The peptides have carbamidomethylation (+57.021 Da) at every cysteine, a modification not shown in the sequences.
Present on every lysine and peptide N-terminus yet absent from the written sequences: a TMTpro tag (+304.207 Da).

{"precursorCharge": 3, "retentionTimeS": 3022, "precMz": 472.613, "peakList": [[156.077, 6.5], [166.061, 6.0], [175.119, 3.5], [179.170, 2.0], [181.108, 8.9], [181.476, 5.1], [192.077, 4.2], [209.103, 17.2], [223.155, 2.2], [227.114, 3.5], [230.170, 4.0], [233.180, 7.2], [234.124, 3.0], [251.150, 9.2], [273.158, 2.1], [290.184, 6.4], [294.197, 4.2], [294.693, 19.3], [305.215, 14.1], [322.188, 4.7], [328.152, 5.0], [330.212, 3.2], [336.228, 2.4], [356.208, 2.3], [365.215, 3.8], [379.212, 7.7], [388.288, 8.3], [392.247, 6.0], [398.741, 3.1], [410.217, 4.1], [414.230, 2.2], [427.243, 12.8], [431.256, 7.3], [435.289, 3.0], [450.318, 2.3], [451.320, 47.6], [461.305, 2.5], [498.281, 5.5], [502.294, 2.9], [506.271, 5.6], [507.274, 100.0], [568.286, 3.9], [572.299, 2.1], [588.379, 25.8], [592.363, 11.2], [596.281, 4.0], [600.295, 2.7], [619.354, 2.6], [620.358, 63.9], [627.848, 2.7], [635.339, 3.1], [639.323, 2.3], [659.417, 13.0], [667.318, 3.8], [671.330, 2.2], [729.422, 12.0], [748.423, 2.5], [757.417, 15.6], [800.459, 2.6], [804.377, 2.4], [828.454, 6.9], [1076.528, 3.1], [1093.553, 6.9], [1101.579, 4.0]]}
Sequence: SDLHAHK
Conf.: very high, 99%
Molecular formula: C50[13C]14H104N14[15N]4O17 | Explained intensity: 69% | Bond coverage: 6 of 6 | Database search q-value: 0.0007
Ion assignments: int(HA-CO) at 181.108 | int(HA) at 209.103 | int(LH-CO) at 223.155 | int(LH) at 251.150 | y2²⁺ at 294.693 | tag ion at 305.215 | int(LHA) at 322.188 | y3²⁺ at 330.212 | b4²⁺ at 379.212 | b1 at 392.247 | y4²⁺ at 398.741 | y1 at 451.320 | b2 at 507.274 | y2 at 588.379 | a3 at 592.363 | b3 at 620.358 | y3 at 659.417 | a4 at 729.422 | b4 at 757.417 | a5 at 800.459 | b5 at 828.454

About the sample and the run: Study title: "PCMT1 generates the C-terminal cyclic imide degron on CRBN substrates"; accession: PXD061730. The study's record names Homo sapiens and Mus musculus. Experimental condition: run type: fraction series; material: hippocampus; tmt channels: wild type and Crbn knockout mice (4 each); fraction: 7. The protease here was trypsin. These are HCD spectra acquired on Orbitrap Eclipse.